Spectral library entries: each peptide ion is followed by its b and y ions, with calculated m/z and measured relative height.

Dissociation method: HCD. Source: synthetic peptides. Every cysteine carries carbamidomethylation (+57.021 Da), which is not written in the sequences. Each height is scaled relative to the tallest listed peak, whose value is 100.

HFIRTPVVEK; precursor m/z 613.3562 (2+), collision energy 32
147.113   100% "y1"
276.155   48% "y2"
285.135   62% "b2"
375.224   28% "y3"
376.714   8% "b6^2"
398.219   4% "b3"
426.248   55% "b7^2"
475.782   49% "b8^2"
540.303   46% "b9^2"
544.827   10% "y9^2"
554.320   8% "b4"
571.345   4% "y5"
655.367   9% "b5"
828.494   7% "y7"
851.489   48% "b7"
941.578   45% "y8"
950.557   63% "b8"
1079.600   45% "b9"
1088.646   41% "y9"

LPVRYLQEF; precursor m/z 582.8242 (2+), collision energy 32
166.086   100% "y1"
211.144   18% "b2"
295.129   9% "y2"
310.213   3% "b3"
315.192   9% "b5^2"
371.734   5% "b6^2"
423.187   5% "y3"
466.314   20% "b4"
500.285   7% "b8^2"
526.282   24% "y8^2"
536.271   1% "y4"
629.377   45% "b5"
699.335   1% "y5"
742.461   62% "b6"
855.436   23% "y6"
870.520   97% "b7"
954.504   45% "y7"
999.562   46% "b8"
1051.557   74% "y8"

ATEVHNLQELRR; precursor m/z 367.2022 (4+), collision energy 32
173.092   11% "b2"
175.119   63% "y1"
222.656   30% "y3^2"
272.168   4% "y6^3"
351.206   5% "y5^2"
355.869   66% "y8^3"
388.891   9% "y9^3"
407.748   20% "y6^2"
431.906   3% "y10^3"
444.304   5% "y3"
464.770   97% "y7^2"
533.299   100% "y8^2"
582.833   51% "y9^2"
647.355   10% "y10^2"
701.405   5% "y5"
814.489   3% "y6"
928.532   5% "y7"

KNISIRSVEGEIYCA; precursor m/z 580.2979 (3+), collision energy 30
250.086   49% "y2"
413.149   5% "y3"
514.298   4% "b9^2"
542.809   4% "b10^2"
607.330   68% "b11^2"
663.872   100% "b12^2"
745.404   44% "b13^2"
825.419   4% "b14^2"
1027.589   2% "b9"
1213.654   10% "b11"
1326.738   4% "b12"

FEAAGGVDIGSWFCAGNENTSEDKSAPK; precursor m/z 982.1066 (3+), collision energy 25
147.113   5% "y1"
244.166   32% "y2"
277.118   100% "b2"
348.155   75% "b3"
402.235   13% "y4"
419.193   11% "b4"
530.330   15% "y5"
632.304   10% "b7"
724.337   18% "y14^2"
747.331   11% "b8"
804.352   20% "y15^2"
860.415   11% "b9"
861.431   17% "y8"
877.886   20% "y16^2"
970.926   13% "y17^2"
1014.442   33% "y18^2"
1042.953   64% "y19^2"
1076.522   15% "y10"
1099.495   49% "y20^2"
1157.008   62% "y21^2"
1205.564   23% "y11"
1206.542   42% "y22^2"
1235.053   35% "y23^2"
1263.564   79% "y24^2"
1299.082   42% "y25^2"
1319.607   17% "y12"
1334.601   49% "y26^2"
1376.629   24% "y13"
1447.666   10% "y14"
1607.697   13% "y15"

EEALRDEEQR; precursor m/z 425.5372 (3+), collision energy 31
175.119   12% "y1"
303.178   24% "y2"
416.699   48% "y6^2"
432.220   11% "y3"
473.241   44% "y7^2"
508.760   100% "y8^2"
561.263   5% "y4"
573.281   16% "y9^2"
676.290   6% "y5"
714.342   5% "b6"